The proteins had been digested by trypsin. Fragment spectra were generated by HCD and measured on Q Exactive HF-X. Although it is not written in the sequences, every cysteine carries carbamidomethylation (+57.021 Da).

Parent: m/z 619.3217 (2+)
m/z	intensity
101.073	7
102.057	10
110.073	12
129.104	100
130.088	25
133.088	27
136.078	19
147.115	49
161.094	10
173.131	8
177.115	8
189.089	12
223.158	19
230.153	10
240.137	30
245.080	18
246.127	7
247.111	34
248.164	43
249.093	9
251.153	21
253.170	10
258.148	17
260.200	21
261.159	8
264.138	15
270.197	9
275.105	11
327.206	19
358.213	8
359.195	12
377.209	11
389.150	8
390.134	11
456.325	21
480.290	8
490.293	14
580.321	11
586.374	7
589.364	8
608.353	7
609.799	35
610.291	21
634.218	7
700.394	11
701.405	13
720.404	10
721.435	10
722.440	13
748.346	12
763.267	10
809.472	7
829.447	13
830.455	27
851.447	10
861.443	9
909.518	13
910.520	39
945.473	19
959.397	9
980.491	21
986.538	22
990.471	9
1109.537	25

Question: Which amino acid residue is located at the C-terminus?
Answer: It is lysine (K).

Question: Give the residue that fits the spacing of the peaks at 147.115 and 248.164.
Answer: Observed 101.049, residue mass 101.048, matched to threonine (T).

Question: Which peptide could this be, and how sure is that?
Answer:
1. KEEMMVIETK (0.99)

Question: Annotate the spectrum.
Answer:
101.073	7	unknown
102.057	10	immonium E
110.073	12	unknown
129.104	100	y1-H2O
130.088	25	y1-NH3
133.088	27	unknown
136.078	19	unknown
147.115	49	y1
161.094	10	unknown
173.131	8	unknown
177.115	8	unknown
189.089	12	unknown
223.158	19	unknown
230.153	10	a2
240.137	30	b2-H2O
245.080	18	unknown
246.127	7	unknown
247.111	34	unknown
248.164	43	y2
249.093	9	unknown
251.153	21	unknown
253.170	10	unknown
258.148	17	b2
260.200	21	unknown
261.159	8	unknown
264.138	15	unknown
270.197	9	unknown
275.105	11	unknown
327.206	19	unknown
358.213	8	unknown
359.195	12	a3
377.209	11	y3
389.150	8	unknown
390.134	11	unknown
456.325	21	unknown
480.290	8	unknown
490.293	14	y4
580.321	11	unknown
586.374	7	unknown
589.364	8	y5
608.353	7	unknown
609.799	35	unknown
610.291	21	unknown
634.218	7	unknown
700.394	11	unknown
701.405	13	unknown
720.404	10	y6
721.435	10	unknown
722.440	13	unknown
748.346	12	b6
763.267	10	unknown
809.472	7	unknown
829.447	13	unknown
830.455	27	unknown
851.447	10	y7
861.443	9	unknown
909.518	13	unknown
910.520	39	unknown
945.473	19	unknown
959.397	9	unknown
980.491	21	y8
986.538	22	unknown
990.471	9	b8
1109.537	25	y9

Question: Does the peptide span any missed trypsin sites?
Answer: 1 altogether: after K1.

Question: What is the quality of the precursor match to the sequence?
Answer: Against the calculated m/z of 619.3120, the error is +15.7 ppm.

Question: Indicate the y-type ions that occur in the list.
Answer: y1, y2, y3, y4, y5, y6, y7, y8 and y9.